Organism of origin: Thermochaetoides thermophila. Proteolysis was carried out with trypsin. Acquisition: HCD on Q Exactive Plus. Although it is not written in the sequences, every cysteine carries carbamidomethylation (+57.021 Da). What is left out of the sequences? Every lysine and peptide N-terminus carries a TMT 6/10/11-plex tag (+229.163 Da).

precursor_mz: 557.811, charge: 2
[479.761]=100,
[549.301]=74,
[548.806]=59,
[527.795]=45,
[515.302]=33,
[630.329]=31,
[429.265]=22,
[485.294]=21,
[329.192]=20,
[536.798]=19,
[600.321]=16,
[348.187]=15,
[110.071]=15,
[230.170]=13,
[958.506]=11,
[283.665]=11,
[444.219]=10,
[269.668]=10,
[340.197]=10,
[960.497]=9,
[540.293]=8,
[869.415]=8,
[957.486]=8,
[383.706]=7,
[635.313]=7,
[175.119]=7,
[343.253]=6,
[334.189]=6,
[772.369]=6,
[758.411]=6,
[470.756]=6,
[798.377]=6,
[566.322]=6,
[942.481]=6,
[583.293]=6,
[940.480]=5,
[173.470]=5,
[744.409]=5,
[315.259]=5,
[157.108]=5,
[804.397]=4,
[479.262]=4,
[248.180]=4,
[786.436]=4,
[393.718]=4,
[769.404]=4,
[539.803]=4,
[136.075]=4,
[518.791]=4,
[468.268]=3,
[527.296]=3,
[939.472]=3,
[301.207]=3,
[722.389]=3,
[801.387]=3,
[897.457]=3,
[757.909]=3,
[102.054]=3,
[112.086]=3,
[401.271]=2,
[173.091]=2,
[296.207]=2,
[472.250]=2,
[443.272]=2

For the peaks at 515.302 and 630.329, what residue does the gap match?
The gap equals 115.027 and corresponds to aspartate (D), which has a residue mass of 115.027.

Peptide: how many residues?
8 residues in total.

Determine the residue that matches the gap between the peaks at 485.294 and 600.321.
Observed difference: 115.027. Matching residue: aspartate (D). Residue mass: 115.027.

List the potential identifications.
IGDDRPGR
Certainty: 0.98

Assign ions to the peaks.
  112.086 imm R-NH3
  157.108 y1-H2O
  175.119 y1
  230.170 cleaved tag
  315.259 a1
  329.192 y3
  343.253 b1
  393.718 b5²⁺
  468.268 y4-NH3
  470.756 b7²⁺
  485.294 y4
  515.302 b3
  548.806 prec-H2O²⁺
  549.301 prec-NH3²⁺
  583.293 y5-NH3
  600.321 y5
  630.329 b4
  769.404 b5-NH3
  772.369 y7
  786.436 b5

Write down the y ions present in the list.
y1, y3, y4, y5 and y7.